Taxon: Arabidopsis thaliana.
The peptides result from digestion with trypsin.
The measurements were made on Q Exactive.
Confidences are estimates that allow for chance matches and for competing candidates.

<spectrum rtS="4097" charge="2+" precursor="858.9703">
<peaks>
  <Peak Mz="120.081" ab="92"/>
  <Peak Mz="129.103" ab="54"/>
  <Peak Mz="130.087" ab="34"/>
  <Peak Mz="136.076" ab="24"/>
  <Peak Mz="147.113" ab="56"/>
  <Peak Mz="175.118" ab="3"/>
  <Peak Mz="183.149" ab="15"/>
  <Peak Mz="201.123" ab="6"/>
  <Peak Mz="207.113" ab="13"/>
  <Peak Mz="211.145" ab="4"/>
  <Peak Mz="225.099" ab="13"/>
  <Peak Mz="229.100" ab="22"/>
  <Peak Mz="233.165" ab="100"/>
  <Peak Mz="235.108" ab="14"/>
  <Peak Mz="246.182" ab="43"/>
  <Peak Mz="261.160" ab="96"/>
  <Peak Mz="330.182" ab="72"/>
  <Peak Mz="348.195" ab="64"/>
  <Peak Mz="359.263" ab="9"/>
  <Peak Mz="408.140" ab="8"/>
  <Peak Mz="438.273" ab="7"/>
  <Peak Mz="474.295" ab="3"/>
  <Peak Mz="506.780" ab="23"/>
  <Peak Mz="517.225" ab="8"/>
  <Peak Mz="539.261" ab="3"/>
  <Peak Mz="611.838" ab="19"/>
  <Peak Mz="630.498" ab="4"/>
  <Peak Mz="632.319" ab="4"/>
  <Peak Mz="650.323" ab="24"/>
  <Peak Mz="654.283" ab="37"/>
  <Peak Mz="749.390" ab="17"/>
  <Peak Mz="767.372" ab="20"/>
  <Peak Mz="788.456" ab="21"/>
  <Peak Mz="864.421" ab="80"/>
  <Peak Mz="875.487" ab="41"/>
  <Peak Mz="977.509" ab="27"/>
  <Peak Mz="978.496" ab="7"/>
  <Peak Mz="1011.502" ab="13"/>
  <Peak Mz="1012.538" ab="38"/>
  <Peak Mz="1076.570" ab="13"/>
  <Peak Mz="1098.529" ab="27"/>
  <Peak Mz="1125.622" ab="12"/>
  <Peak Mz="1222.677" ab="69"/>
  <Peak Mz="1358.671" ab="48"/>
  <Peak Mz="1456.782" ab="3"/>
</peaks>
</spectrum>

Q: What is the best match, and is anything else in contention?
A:
1) LFSFPLHSSQVDIVK (confidence 99%)

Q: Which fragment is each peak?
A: y1 = 147.11; y2 = 246.18; y3 = 359.26; y4 = 474.30; y7 = 788.46; y8 = 875.49; y9 = 1012.54; y9^2 = 506.78; y10 = 1125.62; y11 = 1222.68; y11^2 = 611.84; y13 = 1456.78; b2 = 261.16; b3 = 348.20; b12 = 1358.67; y1-H2O = 129.10; y1-NH3 = 130.09; b3-H2O = 330.18; a2 = 233.17; internal PL-CO = 183.15; internal FS-CO = 207.11; internal PL = 211.15; internal HS = 225.10; internal FS = 235.11; internal PLHSSQ = 650.32; immonium F = 120.08

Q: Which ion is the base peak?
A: Peak m/z 233.165 -> a2: the first 2 residues (LF), charge 1+, minus CO.

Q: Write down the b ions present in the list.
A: b2, b3 and b12.

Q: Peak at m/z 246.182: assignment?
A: m/z 246.182 represents y2, namely the last 2 residues (VK), charge 1+.